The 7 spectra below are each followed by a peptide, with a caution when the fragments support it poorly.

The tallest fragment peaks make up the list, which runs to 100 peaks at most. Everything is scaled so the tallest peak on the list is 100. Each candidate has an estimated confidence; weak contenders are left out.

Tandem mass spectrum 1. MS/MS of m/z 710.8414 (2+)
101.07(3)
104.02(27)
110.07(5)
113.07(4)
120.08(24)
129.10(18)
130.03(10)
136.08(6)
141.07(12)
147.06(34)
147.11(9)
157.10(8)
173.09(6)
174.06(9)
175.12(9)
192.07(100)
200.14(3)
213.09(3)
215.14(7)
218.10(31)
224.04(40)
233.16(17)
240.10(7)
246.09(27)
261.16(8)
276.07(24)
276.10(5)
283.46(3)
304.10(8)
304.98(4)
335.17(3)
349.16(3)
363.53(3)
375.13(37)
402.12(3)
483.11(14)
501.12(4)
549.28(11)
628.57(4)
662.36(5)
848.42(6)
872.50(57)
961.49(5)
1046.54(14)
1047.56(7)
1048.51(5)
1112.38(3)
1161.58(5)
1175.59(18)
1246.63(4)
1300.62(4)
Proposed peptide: C[+71.0371]AEC[+71.0371]PLLSLC[+71.0371]R
Match confidence: 0.90
Peak annotations: y1 = 175.12 | y2 = 349.16 | y4 = 549.28 | y5 = 662.36 | y7 = 872.50 | y8 = 1046.54 | y9 = 1175.59 | y10 = 1246.63 | b2 = 246.09 | b3 = 375.13 | a1 = 147.06 | a2 = 218.10

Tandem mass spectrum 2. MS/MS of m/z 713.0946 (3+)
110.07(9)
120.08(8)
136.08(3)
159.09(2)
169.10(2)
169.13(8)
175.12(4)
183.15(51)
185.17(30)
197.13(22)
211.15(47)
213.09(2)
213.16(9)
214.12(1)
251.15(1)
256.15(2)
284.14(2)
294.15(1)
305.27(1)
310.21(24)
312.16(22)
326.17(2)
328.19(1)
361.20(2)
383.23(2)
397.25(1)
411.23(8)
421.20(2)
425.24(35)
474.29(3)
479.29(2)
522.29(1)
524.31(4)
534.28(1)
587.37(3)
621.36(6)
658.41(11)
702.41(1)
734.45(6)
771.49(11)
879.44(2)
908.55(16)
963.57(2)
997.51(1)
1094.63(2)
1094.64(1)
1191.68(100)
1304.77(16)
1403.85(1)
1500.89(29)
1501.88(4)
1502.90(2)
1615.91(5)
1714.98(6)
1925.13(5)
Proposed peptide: VIPLVDPVIPWHLAIIWR
Match confidence: 0.99
Peak annotations: y1 = 175.12 | y2 = 361.20 | y3 = 474.29 | y4 = 587.37 | y5 = 658.41 | y6 = 771.49 | y7 = 908.55 | y8 = 1094.63 | y9 = 1191.68 | y10 = 1304.77 | y11 = 1403.85 | y12 = 1500.89 | y13 = 1615.91 | y14 = 1714.98 | y16 = 1925.13 | b2 = 213.16 | b3 = 310.21 | b7 = 734.45 | a2 = 185.17 | int. PV-CO = 169.13 | int. IP-CO = 183.15 | int. PV = 197.13 | int. IP = 211.15 | int. DP = 213.09 | int. HL = 251.15 | int. PW-CO = 256.15 | int. PW = 284.14 | int. VDP = 312.16 | int. LVD = 328.19 | int. VDPV = 411.23 | int. PWH = 421.20 | int. PLVD = 425.24 | int. PLVDP = 522.29 | int. IPWH = 534.28 | int. PLVDPV = 621.36 | imm. H = 110.07 | imm. W = 159.09

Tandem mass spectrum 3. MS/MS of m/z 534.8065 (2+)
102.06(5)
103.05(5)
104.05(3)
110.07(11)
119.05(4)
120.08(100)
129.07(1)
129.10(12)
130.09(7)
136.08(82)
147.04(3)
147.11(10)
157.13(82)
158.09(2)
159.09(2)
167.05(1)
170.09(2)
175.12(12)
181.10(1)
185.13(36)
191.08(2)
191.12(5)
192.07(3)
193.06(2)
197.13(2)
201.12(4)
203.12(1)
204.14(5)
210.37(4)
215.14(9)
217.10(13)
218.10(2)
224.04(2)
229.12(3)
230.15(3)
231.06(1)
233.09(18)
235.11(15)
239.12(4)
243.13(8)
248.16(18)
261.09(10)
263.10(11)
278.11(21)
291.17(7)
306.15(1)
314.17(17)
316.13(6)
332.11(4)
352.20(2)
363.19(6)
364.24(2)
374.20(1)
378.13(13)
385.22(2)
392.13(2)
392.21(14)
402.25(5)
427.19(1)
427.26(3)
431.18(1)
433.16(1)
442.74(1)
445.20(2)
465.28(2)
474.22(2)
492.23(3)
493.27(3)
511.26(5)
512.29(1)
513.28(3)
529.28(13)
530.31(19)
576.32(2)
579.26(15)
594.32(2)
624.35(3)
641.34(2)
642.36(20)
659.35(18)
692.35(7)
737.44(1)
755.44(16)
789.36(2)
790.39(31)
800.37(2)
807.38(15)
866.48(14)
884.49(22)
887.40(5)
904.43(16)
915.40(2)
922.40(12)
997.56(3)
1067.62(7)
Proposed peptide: ALEILHTSGK
Match confidence: 0.99
Peak annotations: y1 = 147.11 | y2 = 204.14 | y3 = 291.17 | y4 = 392.21 | y5 = 529.28 | y6 = 642.36 | y7 = 755.44 | y8 = 884.49 | y8(2+) = 442.74 | y9 = 997.56 | b2 = 185.13 | b3 = 314.17 | b4 = 427.26 | y1-H2O = 129.10 | y1-NH3 = 130.09 | y4-H2O = 374.20 | y5-H2O = 511.26 | y6-H2O = 624.35 | y7-H2O = 737.44 | y8-H2O = 866.48 | a2 = 157.13 | int. LHT = 352.20 | int. ILH = 364.24 | int. ILHT = 465.28 | int. EILH = 493.27 | imm. E = 102.06 | imm. H = 110.07

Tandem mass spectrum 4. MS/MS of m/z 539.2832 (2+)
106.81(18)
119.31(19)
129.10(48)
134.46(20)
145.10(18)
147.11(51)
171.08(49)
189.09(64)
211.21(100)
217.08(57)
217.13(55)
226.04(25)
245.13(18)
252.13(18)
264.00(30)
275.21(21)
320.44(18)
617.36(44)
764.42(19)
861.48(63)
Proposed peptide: TDPFENVKK
Match confidence: 0.99
Peak annotations: y1 = 147.11 | y2 = 275.21 | y5 = 617.36 | y6 = 764.42 | y7 = 861.48 | b2 = 217.08 | y1-H2O = 129.10 | a2 = 189.09 | int. PF-CO = 217.13 | int. PF = 245.13

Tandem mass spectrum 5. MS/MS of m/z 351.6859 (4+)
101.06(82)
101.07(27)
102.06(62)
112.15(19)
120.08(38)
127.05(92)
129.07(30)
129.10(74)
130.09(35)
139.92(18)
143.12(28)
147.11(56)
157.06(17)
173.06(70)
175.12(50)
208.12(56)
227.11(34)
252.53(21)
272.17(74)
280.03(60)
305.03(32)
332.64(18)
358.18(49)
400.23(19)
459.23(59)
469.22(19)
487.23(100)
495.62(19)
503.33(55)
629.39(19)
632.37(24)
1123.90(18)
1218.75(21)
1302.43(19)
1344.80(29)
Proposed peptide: SRNEIGDETVRK
Match confidence: 0.90
Peak annotations: y1 = 147.11 | y4 = 503.33 | y5 = 632.37 | b3 = 358.18 | b4 = 487.23 | y1-H2O = 129.10 | y1-NH3 = 130.09 | b2-NH3 = 227.11 | b4-H2O = 469.22 | a4 = 459.23 | imm. E = 102.06

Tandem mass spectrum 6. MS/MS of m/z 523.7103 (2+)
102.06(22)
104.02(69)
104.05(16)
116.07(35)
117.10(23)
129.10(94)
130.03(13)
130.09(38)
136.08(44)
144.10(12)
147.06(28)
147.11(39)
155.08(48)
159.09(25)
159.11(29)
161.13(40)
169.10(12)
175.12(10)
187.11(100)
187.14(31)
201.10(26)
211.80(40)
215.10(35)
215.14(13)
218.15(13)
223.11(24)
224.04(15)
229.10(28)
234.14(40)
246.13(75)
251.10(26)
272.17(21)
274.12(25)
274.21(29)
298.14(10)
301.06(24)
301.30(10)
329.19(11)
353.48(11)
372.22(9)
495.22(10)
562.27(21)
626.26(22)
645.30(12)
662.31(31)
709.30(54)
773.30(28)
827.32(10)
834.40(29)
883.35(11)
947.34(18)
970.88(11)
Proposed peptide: VC[+71.0371]M[+15.9949]MNM[+15.9949]SK
Match confidence: 0.70
Close rivals: VC[+71.0371]M[+15.9949]M[+15.9949]NMSK (prob. 0.15)
The site of the modification is ambiguous.
Peak annotations, taking the likeliest candidate: y1 = 147.11 | y2 = 234.14 | y4 = 495.22 | y5 = 626.26 | y6 = 773.30 | y7 = 947.34 | b2 = 274.12 | y1-H2O = 129.10 | y1-NH3 = 130.09 | y5-CH4SO = 562.27 | y6-CH4SO = 709.30 | a2 = 246.13 | imm. M = 104.05

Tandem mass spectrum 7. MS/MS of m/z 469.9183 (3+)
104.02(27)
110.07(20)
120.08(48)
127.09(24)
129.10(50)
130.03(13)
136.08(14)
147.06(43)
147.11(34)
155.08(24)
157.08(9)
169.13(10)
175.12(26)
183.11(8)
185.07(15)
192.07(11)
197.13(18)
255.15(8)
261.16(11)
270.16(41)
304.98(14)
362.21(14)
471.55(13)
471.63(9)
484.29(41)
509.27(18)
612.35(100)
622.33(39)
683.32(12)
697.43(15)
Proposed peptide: LRVDQIC[+71.0371]FTNK
Match confidence: 0.90
Peak annotations: y1 = 147.11 | y2 = 261.16 | y3 = 362.21 | y4 = 509.27 | y5 = 683.32 | b4 = 484.29 | b5 = 612.35 | y1-H2O = 129.10 | b2-NH3(2+) = 127.09 | imm. F = 120.08

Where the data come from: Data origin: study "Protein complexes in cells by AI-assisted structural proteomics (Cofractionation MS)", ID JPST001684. The sample analysed here came from Bacillus subtilis subsp. subtilis str. 168. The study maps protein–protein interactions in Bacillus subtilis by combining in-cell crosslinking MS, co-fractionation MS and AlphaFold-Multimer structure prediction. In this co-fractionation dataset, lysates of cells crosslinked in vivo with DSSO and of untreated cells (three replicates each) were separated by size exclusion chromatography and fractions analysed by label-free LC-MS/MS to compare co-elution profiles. The protein sample was treated with trypsin for digestion. Instrument of acquisition: Q Exactive.